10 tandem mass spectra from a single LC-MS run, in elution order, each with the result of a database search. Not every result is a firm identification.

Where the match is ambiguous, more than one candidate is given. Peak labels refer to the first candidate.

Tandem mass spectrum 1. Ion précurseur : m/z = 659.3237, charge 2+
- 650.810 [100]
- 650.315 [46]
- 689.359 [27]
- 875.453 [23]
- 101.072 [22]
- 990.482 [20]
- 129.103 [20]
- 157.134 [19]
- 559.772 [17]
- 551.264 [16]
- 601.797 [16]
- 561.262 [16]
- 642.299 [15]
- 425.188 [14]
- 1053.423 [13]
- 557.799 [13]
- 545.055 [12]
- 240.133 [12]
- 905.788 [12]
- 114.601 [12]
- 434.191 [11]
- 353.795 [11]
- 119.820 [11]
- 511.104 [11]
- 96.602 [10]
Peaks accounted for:
| m/z | ion |
|---|---|
| 101.072 | a1+ |
| 551.264 | y10-NH3++ |
| 559.772 | y10++ |
| 561.262 | y5+ |
| 650.315 | precursor-H2O++ |
| 650.810 | precursor-NH3++ |
| 689.359 | y6+ |
| 875.453 | y8+ |
| 990.482 | y9+ |
Suggested sequence: QAQDSVKEEAGR
Conf.: 90%
Next best: n/a
PTMs: none
Formula: C52H88N18O22
Calculated mass: 1316.6321 Da
Share of listed intensity explained: 57%
Cleavages seen: 5 of 11
Observed mass: 1316.633 Da

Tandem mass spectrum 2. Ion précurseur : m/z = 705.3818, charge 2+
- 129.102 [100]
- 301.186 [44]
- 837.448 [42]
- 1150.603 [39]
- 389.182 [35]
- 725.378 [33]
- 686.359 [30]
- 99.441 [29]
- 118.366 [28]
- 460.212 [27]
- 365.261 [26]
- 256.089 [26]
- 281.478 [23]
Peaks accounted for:
| m/z | ion |
|---|---|
| 129.102 | y1-H2O+ |
| 301.186 | y3+ |
| 389.182 | b3+ |
| 837.448 | y8+ |
| 1150.603 | y11+ |
Suggested sequence: MKEAIIATHNPGK
Conf.: 90%
Next best: n/a
PTMs: none
Formula: C61H104N18O18S
Calculated mass: 1408.7497 Da
Share of listed intensity explained: 54%
Cleavages seen: 4 of 12
Observed mass: 1408.749 Da

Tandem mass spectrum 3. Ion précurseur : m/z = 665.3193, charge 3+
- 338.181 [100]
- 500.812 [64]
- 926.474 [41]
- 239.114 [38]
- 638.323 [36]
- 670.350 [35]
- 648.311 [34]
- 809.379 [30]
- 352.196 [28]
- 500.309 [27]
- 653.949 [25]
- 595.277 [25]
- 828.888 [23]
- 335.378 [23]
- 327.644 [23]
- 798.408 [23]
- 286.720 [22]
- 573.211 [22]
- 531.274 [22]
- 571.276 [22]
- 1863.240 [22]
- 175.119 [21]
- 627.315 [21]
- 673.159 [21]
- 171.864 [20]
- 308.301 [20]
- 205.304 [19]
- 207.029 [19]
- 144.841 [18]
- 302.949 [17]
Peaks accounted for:
| m/z | ion |
|---|---|
| 175.119 | y1+ |
| 338.181 | y2+ |
| 571.276 | b5+ |
| 670.350 | b6+ |
| 798.408 | b7+ |
| 809.379 | y6+ |
| 828.888 | b14++ |
| 926.474 | b8+ |
Suggested sequence: DREGIVQQMQNNKDYR
Conf.: 90%
Next best: n/a
PTMs: none
Formula: C81H132N28O29S
Calculated mass: 1992.9436 Da
Share of listed intensity explained: 34%
Cleavages seen: 7 of 15
Observed mass: 1992.936 Da

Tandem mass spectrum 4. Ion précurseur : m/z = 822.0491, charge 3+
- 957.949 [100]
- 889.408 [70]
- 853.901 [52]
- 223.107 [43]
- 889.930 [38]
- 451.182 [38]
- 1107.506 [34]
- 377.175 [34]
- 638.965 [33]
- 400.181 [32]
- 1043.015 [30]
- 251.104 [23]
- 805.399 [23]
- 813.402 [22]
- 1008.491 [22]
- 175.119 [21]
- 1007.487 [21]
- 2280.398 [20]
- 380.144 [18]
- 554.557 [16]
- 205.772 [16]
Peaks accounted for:
| m/z | ion |
|---|---|
| 175.119 | y1+ |
| 223.107 | a2+ |
| 251.104 | b2+ |
| 377.175 | y3+ |
| 380.144 | b3+ |
| 451.182 | b4+ |
| 853.901 | y15++ |
| 889.408 | y16++ |
| 957.949 | y17++ |
| 1007.487 | y18++ |
| 1043.015 | y19++ |
| 1107.506 | y20++ |
Suggested sequence: SYEAVHASVTENRELQSADSDR
Conf.: 90%
Next best: n/a
PTMs: none
Formula: C100H158N32O41
Calculated mass: 2463.1262 Da
Share of listed intensity explained: 68%
Cleavages seen: 8 of 21
Observed mass: 2463.125 Da

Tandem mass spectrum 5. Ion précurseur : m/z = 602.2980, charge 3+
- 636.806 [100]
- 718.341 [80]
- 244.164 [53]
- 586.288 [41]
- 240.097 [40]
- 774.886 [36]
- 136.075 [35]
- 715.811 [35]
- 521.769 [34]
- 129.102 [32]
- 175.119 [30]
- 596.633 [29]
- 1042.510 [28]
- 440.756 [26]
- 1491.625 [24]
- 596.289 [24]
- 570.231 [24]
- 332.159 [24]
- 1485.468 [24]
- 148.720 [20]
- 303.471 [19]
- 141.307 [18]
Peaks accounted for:
| m/z | ion |
|---|---|
| 129.102 | y1-H2O+ |
| 136.075 | immonium Y |
| 240.097 | b2-NH3+ |
| 244.164 | y2+ |
| 521.769 | y9++ |
| 586.288 | y10++ |
| 596.289 | precursor-H2O+++ |
| 596.633 | precursor-NH3+++ |
| 636.806 | y11++ |
| 715.811 | b12-H2O++ |
| 718.341 | y12++ |
| 774.886 | y13++ |
| 1042.510 | y9+ |
Suggested sequence: QQLYTEDDANNRLPK
Conf.: 90%
Next best: n/a
PTMs: none
Formula: C76H121N23O28
Calculated mass: 1803.8751 Da
Share of listed intensity explained: 73%
Cleavages seen: 6 of 14
Observed mass: 1803.872 Da

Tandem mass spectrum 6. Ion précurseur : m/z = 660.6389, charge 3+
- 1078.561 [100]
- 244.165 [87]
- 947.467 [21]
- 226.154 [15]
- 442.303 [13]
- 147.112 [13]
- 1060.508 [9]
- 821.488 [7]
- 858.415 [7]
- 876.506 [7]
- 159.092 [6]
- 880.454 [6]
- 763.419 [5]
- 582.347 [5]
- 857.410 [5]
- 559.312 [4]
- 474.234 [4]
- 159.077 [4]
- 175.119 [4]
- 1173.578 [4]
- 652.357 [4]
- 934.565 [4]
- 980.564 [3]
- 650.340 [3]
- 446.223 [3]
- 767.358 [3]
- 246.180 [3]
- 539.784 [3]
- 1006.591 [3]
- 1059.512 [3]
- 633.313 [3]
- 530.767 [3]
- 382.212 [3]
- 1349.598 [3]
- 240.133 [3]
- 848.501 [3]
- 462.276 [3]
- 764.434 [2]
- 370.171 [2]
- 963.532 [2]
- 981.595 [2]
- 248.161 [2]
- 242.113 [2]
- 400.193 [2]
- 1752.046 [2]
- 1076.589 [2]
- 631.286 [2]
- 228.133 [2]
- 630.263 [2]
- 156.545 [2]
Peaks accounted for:
| m/z | ion |
|---|---|
| 147.112 | y1+ |
| 159.077 | b2+ |
| 159.092 | immonium W |
| 240.133 | b3-H2O+ |
| 248.161 | y2+ |
| 474.234 | y8++ |
| 631.286 | b6+ |
| 947.467 | y8+ |
Suggested sequence: ASVQNMSEWPEESKETK
Conf.: 90%
Next best: n/a
PTMs: none
Formula: C83H130N22O32S
Calculated mass: 1978.8942 Da
Share of listed intensity explained: 13%
Cleavages seen: 5 of 16
Observed mass: 1978.895 Da

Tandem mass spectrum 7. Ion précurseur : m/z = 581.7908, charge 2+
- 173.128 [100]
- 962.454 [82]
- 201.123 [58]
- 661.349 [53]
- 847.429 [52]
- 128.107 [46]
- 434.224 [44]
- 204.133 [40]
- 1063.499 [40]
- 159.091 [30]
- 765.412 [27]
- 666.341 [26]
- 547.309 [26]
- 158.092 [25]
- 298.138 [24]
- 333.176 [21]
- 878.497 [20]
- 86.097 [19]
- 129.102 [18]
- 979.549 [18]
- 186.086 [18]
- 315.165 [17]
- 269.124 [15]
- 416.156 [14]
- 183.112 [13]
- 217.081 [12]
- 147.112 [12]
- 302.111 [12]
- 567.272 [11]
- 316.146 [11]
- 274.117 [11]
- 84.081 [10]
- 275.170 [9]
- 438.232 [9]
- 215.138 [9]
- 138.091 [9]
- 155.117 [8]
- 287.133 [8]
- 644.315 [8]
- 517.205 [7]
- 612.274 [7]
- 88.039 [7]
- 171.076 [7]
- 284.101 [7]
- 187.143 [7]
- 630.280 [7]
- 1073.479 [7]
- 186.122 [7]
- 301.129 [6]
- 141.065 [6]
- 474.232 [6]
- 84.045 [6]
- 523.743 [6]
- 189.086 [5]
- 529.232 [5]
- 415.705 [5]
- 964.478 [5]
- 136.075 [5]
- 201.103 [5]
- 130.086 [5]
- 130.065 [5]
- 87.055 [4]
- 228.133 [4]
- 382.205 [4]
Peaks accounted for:
| m/z | ion |
|---|---|
| 84.045 | immonium E-H2O |
| 84.081 | immonium K-NH3 |
| 86.097 | immonium L/I |
| 87.055 | immonium N |
| 88.039 | immonium D |
| 129.102 | y1-H2O+ |
| 130.086 | y1-NH3+ |
| 147.112 | y1+ |
| 159.091 | immonium W |
| 173.128 | a2+ |
| 183.112 | b2-H2O+ |
| 186.122 | y2-H2O+ |
| 187.143 | int. LT-CO |
| 189.086 | int. TD-CO |
| 201.123 | b2+ |
| 204.133 | y2+ |
| 215.138 | int. LT |
| 217.081 | int. TD |
| 228.133 | int. NL |
| 274.117 | int. DW-CO |
| 298.138 | b3-H2O+ |
| 301.129 | int. WN |
| 302.111 | int. DW |
| 315.165 | y3-H2O+ |
| 316.146 | b3+ |
| 333.176 | y3+ |
| 415.705 | y7-NH3++ |
| 416.156 | int. DWN |
| 434.224 | y4+ |
| 517.205 | int. TDWN |
| 523.743 | y9-NH3++ |
| 547.309 | y5+ |
| 661.349 | y6+ |
| 847.429 | y7+ |
| 962.454 | y8+ |
| 1063.499 | y9+ |
Suggested sequence: VTDWNLTEGK
Conf.: 99%
Next best: n/a
PTMs: none
Formula: C51H79N13O18
Calculated mass: 1161.5666 Da
Share of listed intensity explained: 71%
Cleavages seen: 9 of 9
Observed mass: 1161.567 Da

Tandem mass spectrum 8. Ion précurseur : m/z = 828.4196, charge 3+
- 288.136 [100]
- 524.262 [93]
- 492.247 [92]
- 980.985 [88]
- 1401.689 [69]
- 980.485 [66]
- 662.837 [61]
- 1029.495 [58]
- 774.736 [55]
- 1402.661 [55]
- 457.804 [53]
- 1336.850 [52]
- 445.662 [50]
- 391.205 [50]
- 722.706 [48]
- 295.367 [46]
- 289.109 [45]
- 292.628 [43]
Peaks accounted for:
| m/z | ion |
|---|---|
| 288.136 | b3+ |
| 391.205 | int. PGHV |
| 492.247 | b10++ |
| 524.262 | b5+ |
| 980.485 | y19++ |
| 980.985 | y19++ isotope |
| 1029.495 | y9+ |
| 1401.689 | y13+ |
Suggested sequence: GMVVHPAPGHVTGTLVNGLMAHC(+57.02)K
Conf.: 60%
Next best: n/a
Observed mass: 2482.237 Da

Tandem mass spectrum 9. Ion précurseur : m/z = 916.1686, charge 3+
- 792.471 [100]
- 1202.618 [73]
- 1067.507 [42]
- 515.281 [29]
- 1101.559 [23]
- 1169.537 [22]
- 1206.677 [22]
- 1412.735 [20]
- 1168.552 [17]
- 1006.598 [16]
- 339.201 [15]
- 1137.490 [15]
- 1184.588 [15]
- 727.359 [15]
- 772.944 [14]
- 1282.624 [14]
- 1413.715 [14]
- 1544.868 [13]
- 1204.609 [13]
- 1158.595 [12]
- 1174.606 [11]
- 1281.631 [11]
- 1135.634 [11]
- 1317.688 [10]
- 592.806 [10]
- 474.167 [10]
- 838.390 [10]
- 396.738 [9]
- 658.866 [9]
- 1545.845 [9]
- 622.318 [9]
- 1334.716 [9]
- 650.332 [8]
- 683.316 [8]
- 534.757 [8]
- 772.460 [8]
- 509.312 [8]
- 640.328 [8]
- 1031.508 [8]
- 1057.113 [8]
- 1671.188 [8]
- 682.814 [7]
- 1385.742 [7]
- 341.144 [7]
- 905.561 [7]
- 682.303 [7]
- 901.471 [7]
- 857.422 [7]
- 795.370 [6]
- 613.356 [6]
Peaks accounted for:
| m/z | ion |
|---|---|
| 339.201 | int. PIQ |
| 396.738 | y7++ |
| 592.806 | b11-H2O++ |
| 640.328 | int. PIQAET |
| 650.332 | b12++ |
| 658.866 | y12-H2O++ |
| 772.460 | b7+ |
| 772.944 | y14++ |
| 792.471 | y7+ |
| 901.471 | b8+ |
| 905.561 | y8+ |
| 1006.598 | y9+ |
| 1101.559 | b10+ |
| 1135.634 | y10+ |
| 1174.606 | a11+ |
| 1184.588 | b11-H2O+ |
| 1202.618 | b11+ |
| 1206.677 | y11+ |
| 1281.631 | b12-H2O+ |
| 1282.624 | b12-NH3+ |
| 1317.688 | y12-NH3+ |
| 1334.716 | y12+ |
| 1412.735 | b13+ |
| 1544.868 | y14+ |
Suggested sequence: AINRLGFEEATPIQAETIPLGLQHK
Conf.: 90%
Next best: n/a
PTMs: none
Formula: C123H200N34O37
Calculated mass: 2745.4814 Da
Share of listed intensity explained: 59%
Cleavages seen: 11 of 24
Observed mass: 2745.484 Da

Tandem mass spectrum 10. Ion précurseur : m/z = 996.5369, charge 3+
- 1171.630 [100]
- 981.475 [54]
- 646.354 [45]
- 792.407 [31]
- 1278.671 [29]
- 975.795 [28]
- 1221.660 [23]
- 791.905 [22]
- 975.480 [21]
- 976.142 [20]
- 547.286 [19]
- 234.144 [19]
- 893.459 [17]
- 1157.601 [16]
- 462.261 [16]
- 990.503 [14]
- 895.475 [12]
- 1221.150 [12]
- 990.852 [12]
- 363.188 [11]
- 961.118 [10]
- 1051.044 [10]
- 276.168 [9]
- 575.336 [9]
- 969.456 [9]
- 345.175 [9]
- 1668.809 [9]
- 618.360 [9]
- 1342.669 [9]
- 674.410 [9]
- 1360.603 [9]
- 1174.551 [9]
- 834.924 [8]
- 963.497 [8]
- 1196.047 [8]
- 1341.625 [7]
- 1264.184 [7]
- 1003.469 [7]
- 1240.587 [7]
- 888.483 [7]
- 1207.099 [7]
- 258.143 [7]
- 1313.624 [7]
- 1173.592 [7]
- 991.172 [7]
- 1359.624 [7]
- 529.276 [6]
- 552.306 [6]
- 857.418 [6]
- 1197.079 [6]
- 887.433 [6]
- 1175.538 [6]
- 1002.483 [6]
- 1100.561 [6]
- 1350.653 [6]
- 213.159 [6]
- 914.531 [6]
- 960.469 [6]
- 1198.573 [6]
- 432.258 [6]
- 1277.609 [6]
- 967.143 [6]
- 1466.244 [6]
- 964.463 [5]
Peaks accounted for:
| m/z | ion |
|---|---|
| 234.144 | y2+ |
| 276.168 | a3+ |
| 345.175 | y3-H2O+ |
| 363.188 | y3+ |
| 432.258 | b4+ |
| 462.261 | y4+ |
| 529.276 | b5-H2O+ |
| 547.286 | b5+ |
| 575.336 | y5+ |
| 618.360 | a6+ |
| 646.354 | b6+ |
| 674.410 | y6+ |
| 895.475 | y24+++ |
| 990.852 | precursor-NH3+++ |
| 1157.601 | b21++ |
| 1171.630 | y21++ |
| 1221.150 | y22++ |
| 1221.660 | y22++ isotope |
| 1278.671 | y23++ |
Suggested sequence: VGFKDVPSLEAERSQELTLVDVLVESK
Conf.: 90%
Next best: n/a
PTMs: none
Formula: C132H219N33O45
Calculated mass: 2986.5863 Da
Share of listed intensity explained: 44%
Cleavages seen: 9 of 26
Observed mass: 2986.589 Da

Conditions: Taxonomy: Bacillus atrophaeus ATCC 9372. Sample conditions: strain: ATCC 9372; material: spores; extract: SDS-PAGE single band, trypsin digest. The digestion used trypsin. These spectra were measured on Q Exactive HF.